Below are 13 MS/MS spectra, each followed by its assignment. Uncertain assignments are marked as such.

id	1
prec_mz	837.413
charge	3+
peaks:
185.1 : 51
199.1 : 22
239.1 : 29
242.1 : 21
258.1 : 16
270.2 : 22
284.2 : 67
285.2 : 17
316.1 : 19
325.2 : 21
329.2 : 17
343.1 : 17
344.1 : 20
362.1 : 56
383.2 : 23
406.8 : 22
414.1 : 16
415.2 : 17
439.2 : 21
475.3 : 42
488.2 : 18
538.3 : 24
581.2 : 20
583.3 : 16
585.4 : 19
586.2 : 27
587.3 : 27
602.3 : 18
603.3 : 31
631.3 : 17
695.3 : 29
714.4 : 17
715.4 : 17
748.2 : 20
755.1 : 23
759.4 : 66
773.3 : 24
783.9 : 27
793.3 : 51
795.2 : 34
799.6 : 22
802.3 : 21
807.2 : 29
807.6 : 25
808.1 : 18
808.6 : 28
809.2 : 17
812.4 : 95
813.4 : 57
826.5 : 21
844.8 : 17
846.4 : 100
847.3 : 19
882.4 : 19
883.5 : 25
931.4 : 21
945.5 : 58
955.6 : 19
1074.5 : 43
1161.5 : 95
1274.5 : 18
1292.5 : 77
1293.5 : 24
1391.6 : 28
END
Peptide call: EM[Oxidation]LQTM[Oxidation]YTADGIGLAAPQVNVQK [60%]
Peak identities:
258.1 y2-NH3
362.1 a3
406.8 y7²⁺
488.2 y4
602.3 b5-NH3
748.2 b6-H2O
812.4 y7
813.4 y7 isotope
883.5 y8

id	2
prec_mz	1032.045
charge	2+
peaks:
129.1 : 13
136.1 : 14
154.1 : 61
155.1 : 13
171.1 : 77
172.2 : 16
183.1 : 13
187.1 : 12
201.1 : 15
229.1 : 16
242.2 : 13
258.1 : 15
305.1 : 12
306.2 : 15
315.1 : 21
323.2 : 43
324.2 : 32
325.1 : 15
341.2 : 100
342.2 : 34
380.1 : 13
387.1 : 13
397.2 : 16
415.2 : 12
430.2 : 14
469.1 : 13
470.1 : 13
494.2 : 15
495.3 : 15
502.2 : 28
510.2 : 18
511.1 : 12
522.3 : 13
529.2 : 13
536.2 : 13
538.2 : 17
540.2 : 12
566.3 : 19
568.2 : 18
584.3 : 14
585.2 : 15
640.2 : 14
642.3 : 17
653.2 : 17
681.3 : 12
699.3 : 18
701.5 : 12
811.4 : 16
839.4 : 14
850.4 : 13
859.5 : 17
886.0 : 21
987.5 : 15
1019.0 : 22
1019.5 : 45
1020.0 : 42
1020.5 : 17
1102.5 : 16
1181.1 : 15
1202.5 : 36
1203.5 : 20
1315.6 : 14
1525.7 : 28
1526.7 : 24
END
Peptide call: KFDFPIITEIEIDNNVR [90%]
Peak identities:
258.1 b2-H2O
502.2 y4
510.2 a4
538.2 b4
859.5 y7
1202.5 y10
1203.5 y10 isotope
1315.6 y11
1525.7 y13
1526.7 y13 isotope

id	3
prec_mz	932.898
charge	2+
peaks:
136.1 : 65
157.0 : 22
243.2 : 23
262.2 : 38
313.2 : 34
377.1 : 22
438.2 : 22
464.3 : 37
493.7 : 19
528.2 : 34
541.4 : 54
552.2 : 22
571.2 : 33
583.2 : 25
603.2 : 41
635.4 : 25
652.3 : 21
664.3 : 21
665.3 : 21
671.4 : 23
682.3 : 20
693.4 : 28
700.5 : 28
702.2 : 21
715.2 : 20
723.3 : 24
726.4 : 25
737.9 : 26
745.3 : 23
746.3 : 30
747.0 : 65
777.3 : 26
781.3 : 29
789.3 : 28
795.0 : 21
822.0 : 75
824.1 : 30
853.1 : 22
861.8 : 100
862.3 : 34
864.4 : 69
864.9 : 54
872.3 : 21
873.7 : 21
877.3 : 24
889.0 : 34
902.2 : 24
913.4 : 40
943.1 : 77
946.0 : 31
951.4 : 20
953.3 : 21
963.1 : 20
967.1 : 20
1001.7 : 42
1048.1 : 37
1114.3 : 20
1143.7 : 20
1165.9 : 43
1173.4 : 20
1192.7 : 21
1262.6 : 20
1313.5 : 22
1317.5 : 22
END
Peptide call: YEDNDNYYNAIIDDK [90%]
Peak identities:
262.2 y2
377.1 y3
603.2 y5
723.3 a6
951.4 y8
1173.4 b9-H2O
1262.6 b10

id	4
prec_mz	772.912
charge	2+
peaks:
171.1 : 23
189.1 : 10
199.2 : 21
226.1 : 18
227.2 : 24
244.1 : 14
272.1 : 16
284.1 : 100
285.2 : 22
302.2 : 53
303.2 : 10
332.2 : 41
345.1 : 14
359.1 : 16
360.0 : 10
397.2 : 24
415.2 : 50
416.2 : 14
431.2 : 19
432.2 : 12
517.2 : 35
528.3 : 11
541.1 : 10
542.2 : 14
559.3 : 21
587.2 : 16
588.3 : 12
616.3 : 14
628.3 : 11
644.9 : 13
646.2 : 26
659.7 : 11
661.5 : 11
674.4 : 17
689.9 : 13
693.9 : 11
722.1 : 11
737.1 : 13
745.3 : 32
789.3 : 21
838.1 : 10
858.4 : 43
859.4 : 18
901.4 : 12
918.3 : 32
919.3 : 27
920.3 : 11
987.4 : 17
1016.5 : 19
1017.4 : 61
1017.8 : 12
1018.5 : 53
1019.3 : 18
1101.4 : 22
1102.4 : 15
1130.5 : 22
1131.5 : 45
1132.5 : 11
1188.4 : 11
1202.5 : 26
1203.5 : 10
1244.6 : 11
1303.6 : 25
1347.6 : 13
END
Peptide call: STILIVEDDQVNAK [99%]
Peak identities:
171.1 b2-H2O
189.1 b2
284.1 b3-H2O
302.2 b3
332.2 y3
397.2 b4-H2O
415.2 b4
416.2 b4 isotope
431.2 y4
528.3 b5
542.2 y5-NH3
559.3 y5
674.4 y6
789.3 y7
918.3 y8
1017.4 y9
1130.5 y10

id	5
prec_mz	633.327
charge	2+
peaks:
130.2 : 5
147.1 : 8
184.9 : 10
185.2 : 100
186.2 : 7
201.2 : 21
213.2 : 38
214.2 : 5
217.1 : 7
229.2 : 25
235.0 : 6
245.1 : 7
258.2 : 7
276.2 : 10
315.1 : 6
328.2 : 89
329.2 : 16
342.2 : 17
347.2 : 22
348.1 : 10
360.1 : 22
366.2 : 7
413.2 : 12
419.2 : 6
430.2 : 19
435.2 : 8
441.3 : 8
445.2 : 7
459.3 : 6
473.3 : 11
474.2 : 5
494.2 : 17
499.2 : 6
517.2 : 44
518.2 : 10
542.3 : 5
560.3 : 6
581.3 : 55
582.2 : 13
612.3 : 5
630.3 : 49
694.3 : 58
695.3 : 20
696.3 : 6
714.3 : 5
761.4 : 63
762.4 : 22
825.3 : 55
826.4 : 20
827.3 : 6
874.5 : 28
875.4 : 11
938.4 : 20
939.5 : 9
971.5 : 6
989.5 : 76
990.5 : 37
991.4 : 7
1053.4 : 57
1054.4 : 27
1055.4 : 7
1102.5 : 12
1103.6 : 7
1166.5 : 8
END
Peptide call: VLDLMLSM[Oxidation]AEK [99%]
Peak identities:
147.1 y1
185.2 a2
213.2 b2
258.2 y2-H2O
276.2 y2
328.2 b3
347.2 y3
413.2 a4 or y7²⁺
441.3 b4
494.2 y4
581.3 y5
582.2 y5 isotope
694.3 y6
695.3 y6 isotope
825.3 y7
826.4 y7 isotope
938.4 y8
939.5 y8 isotope
1053.4 y9
1054.4 y9 isotope
1166.5 y10

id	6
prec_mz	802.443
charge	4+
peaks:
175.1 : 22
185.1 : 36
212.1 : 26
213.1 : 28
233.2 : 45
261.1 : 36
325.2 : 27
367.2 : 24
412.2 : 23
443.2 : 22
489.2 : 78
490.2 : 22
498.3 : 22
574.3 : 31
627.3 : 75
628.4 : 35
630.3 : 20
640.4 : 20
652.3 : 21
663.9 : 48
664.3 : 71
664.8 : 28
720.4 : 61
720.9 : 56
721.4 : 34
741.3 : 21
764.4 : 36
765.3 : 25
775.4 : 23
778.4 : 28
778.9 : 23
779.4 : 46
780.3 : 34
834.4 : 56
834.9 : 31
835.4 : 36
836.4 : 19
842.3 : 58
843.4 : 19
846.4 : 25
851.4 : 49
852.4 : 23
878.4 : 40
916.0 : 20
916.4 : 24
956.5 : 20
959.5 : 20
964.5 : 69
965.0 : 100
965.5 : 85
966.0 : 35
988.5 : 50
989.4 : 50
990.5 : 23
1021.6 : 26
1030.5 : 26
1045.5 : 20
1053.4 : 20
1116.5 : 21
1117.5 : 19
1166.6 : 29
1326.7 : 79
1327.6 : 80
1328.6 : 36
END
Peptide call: VITAIQDTPNILPYLDLPLQHSHPEILR [99%]
Peak identities:
175.1 y1
185.1 a2
213.1 b2
367.2 b4-H2O
498.3 b5
627.3 y5
628.4 y5 isotope
640.4 b12²⁺
663.9 y11²⁺
720.4 y12²⁺
741.3 b7
764.4 y6
778.4 y13²⁺
834.4 y14²⁺
842.3 b8
843.4 b8 isotope
851.4 y7
852.4 y7 isotope
916.4 y15²⁺
965.0 y16²⁺
965.5 y25³⁺
988.5 y8
989.4 b18²⁺
1053.4 b10
1116.5 y9
1166.6 b11
1326.7 y11
1327.6 y11 isotope

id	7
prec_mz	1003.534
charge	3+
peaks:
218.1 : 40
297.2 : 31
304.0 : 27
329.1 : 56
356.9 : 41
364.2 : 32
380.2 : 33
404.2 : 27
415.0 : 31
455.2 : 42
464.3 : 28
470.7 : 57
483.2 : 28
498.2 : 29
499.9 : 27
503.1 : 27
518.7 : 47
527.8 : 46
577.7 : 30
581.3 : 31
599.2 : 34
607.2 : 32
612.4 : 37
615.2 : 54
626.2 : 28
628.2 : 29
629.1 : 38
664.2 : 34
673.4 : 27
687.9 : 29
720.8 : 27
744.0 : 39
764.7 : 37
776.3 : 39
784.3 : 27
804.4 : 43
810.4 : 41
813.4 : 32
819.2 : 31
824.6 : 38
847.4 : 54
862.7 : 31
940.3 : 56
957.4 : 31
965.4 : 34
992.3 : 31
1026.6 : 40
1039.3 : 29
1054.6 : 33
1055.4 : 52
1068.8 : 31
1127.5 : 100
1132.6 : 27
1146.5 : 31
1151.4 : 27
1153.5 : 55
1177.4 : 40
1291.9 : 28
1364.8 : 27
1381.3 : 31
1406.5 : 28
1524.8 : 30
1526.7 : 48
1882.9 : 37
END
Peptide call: VNPLQC[Carbamidomethyl]LASAVISGSLATVTYSLMQSVAK [90%]
Peak identities:
218.1 y2
404.2 y4
577.7 b11²⁺
664.2 y12²⁺
776.3 y7
992.3 b20²⁺
1026.6 y9
1054.6 b10
1127.5 y10
1153.5 b11

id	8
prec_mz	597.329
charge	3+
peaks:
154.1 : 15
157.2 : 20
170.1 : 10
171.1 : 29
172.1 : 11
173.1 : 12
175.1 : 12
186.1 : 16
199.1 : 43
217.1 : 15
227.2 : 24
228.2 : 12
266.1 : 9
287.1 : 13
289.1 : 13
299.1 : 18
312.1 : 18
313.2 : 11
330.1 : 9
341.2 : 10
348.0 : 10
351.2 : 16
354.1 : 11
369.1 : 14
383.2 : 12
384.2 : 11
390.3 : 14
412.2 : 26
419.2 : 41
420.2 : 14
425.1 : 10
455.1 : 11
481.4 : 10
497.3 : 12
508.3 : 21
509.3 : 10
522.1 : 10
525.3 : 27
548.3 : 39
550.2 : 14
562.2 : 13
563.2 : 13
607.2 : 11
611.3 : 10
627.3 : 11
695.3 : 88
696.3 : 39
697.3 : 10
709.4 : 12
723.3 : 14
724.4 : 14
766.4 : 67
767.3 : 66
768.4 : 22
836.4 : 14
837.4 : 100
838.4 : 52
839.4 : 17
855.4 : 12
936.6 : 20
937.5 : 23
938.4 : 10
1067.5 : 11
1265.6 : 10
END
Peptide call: LLANIPTMVAAFELMR [99%]
Peak identities:
175.1 y1
199.1 a2
227.2 b2
289.1 y2-NH3
412.2 b4
419.2 y3
420.2 y3 isotope
497.3 a5
508.3 b5-NH3
525.3 b5
548.3 y4
695.3 y5
696.3 y5 isotope
723.3 b7
766.4 y6
836.4 b8-H2O
837.4 y7
838.4 y7 isotope
936.6 y8
1067.5 y9
1265.6 y11

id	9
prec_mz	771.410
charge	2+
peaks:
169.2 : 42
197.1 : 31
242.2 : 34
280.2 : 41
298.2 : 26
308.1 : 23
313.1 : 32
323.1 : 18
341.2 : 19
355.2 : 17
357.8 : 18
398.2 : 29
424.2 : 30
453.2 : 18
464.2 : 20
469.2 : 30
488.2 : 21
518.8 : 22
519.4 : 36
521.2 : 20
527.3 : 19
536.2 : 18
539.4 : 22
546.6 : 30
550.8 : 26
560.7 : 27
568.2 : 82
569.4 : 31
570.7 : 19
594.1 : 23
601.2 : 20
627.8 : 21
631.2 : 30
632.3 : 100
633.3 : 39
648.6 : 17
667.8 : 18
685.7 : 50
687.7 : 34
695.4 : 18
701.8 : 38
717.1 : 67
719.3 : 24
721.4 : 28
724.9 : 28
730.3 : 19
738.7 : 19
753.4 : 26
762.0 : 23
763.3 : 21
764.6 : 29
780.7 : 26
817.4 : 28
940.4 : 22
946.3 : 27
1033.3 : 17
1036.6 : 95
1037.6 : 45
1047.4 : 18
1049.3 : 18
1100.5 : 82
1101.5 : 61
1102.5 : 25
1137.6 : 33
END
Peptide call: SGPVTPWGKPALGM[Oxidation]K [99%]
Peak identities:
242.2 b3
313.1 a4
323.1 b4-H2O
341.2 b4
424.2 b5-H2O
464.2 y4
521.2 b6-H2O
539.4 b6
550.8 y10²⁺
601.2 y11²⁺
632.3 y6
633.3 y6 isotope
817.4 y8
1100.5 y10
1101.5 y10 isotope

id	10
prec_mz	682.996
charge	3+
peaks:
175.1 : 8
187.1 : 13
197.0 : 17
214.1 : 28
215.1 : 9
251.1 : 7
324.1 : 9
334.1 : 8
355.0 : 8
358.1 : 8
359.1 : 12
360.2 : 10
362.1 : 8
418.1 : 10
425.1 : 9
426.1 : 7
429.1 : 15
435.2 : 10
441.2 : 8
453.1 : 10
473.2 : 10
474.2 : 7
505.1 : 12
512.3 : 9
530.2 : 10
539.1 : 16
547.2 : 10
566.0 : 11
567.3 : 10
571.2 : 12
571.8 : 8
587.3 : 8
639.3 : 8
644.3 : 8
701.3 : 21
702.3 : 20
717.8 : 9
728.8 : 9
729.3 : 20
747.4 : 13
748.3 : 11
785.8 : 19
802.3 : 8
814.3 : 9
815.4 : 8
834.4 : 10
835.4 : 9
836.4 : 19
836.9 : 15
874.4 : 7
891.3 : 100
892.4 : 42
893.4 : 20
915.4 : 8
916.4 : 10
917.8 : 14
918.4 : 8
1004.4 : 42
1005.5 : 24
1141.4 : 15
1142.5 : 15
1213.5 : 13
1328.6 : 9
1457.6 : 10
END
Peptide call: VNYTIEDAHIGSSLEQDR [99%]
Peak identities:
175.1 y1
197.0 b2-NH3
214.1 b2
359.1 b3-H2O
418.1 y3
530.2 y4-NH3
547.2 y4
571.2 y10²⁺
728.8 y13²⁺
747.4 y6
785.8 y14²⁺
834.4 y7
836.4 y15²⁺
874.4 y8-NH3
891.3 y8
892.4 y8 isotope
917.8 y16²⁺
1004.4 y9
1005.5 y9 isotope
1141.4 y10
1213.5 b11

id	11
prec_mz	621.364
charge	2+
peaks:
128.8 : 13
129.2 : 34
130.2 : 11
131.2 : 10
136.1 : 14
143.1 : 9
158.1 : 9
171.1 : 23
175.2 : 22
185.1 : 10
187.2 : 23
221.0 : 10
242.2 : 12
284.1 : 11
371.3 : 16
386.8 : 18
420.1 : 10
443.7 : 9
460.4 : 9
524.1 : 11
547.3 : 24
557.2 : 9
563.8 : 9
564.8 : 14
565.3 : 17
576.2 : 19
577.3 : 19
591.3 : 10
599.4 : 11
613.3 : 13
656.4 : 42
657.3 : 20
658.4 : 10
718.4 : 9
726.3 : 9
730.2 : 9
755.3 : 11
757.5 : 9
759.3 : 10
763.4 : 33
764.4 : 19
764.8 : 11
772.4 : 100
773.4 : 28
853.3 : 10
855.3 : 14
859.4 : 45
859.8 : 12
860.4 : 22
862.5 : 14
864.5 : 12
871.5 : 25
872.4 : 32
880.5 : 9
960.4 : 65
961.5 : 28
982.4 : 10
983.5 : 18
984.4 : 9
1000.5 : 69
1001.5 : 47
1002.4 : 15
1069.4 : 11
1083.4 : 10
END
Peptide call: LKENTPISIAR [99%]
Peak identities:
158.1 y1-NH3
175.2 y1
242.2 b2
371.3 b3
564.8 y10²⁺
656.4 y6
657.3 y6 isotope
757.5 y7
871.5 y8
1000.5 y9
1001.5 y9 isotope

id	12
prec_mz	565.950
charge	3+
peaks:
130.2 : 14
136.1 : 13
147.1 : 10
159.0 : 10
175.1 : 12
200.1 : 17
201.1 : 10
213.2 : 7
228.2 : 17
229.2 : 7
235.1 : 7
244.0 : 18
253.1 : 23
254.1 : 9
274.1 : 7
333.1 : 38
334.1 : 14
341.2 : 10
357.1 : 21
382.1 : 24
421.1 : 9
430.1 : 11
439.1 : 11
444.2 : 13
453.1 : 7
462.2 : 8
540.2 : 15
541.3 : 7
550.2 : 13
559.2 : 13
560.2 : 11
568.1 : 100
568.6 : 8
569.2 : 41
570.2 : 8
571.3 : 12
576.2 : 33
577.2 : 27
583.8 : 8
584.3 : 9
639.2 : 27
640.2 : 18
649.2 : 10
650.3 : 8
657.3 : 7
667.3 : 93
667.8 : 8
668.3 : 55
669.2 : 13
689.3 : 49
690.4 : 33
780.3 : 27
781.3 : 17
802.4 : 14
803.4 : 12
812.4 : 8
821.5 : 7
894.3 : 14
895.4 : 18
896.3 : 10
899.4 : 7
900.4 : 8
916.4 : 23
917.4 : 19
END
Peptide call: DHEGEVINIINEWK [99%]
Peak identities:
147.1 y1
159.0 imm. W
235.1 b2-H2O
253.1 b2
333.1 y2
382.1 b3
421.1 b4-H2O
439.1 b4
444.2 y3-H2O
462.2 y3
540.2 a5
550.2 b5-H2O
559.2 y4-NH3
568.1 b5
576.2 y4
639.2 a6
649.2 b6-H2O
667.3 b6
689.3 y5
780.3 b7
781.3 b7 isotope
802.4 y6
894.3 b8
899.4 y7-NH3
916.4 y7

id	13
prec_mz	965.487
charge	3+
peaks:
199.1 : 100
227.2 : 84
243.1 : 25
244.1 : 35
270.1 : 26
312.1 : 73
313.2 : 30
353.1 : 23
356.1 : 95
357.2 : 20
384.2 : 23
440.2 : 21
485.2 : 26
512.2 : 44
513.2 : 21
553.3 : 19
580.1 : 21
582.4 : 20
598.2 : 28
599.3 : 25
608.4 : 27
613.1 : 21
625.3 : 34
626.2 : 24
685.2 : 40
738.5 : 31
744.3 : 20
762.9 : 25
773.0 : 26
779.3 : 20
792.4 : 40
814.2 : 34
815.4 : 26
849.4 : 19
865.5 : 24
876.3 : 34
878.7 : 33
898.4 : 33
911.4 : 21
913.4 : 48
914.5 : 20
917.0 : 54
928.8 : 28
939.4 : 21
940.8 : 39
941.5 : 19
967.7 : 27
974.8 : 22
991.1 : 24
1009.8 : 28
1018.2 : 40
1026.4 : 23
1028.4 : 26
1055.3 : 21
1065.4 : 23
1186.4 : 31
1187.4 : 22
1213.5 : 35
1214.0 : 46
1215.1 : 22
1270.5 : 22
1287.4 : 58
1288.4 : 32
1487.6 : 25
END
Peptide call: IIELPDGLEITGGVSITGTDVESNGDHR [90%]
Peak identities:
199.1 a2
227.2 b2
312.1 y2
356.1 b3
357.2 b3 isotope
580.1 y5-H2O
598.2 y5
685.2 y6
738.5 b7
744.3 y14²⁺
814.2 y7
913.4 y8
914.5 y8 isotope
1028.4 y9
1186.4 y11
1187.4 y11 isotope
1214.0 y24²⁺
1270.5 y12-NH3 or y25²⁺
1287.4 y12
1288.4 y12 isotope
1487.6 y14

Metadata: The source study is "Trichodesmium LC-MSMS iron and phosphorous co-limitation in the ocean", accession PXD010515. Sample organism: Trichodesmium erythraeum IMS101. Sample conditions: strain: IMS101. Protease: trypsin. The measurements were made on Orbitrap Fusion. Fragment m/z values are accurate only to about 0.5.